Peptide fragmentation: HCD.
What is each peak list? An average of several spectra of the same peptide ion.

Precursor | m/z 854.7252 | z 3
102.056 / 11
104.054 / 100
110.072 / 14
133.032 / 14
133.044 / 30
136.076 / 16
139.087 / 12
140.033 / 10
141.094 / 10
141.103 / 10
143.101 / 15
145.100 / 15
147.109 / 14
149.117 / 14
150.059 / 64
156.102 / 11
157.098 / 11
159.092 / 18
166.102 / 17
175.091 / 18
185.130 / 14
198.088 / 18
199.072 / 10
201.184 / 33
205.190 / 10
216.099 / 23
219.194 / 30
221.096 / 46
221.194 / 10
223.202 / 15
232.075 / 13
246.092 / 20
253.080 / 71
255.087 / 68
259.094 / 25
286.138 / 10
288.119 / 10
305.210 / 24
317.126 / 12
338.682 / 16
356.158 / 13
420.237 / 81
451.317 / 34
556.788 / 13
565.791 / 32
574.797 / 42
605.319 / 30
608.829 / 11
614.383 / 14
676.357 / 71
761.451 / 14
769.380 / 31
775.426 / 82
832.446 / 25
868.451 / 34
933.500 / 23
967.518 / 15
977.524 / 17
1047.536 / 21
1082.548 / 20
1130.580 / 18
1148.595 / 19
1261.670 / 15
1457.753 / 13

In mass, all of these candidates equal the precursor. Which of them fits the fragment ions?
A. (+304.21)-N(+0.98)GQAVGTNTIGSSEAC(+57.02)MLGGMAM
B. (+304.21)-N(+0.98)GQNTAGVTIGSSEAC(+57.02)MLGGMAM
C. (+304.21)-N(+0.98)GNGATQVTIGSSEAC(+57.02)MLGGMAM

Option A.

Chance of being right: 0.99
Explained peaks:
- 102.056: Imm-E
- 104.054: Imm-M
- 133.044: Imm-C(cam)
- 150.059: y1
- 221.096: y2
- 246.092: int. GGM
- 288.119: int. SEA
- 305.210: whole tag
- 317.126: int. GGMA
- 420.237: b1
- 605.319: b3
- 676.357: b4
- 775.426: b5
- 832.446: b6
- 933.500: b7
- 1047.536: b8
- 1130.580: b9-H2O
- 1148.595: b9
- 1261.670: b10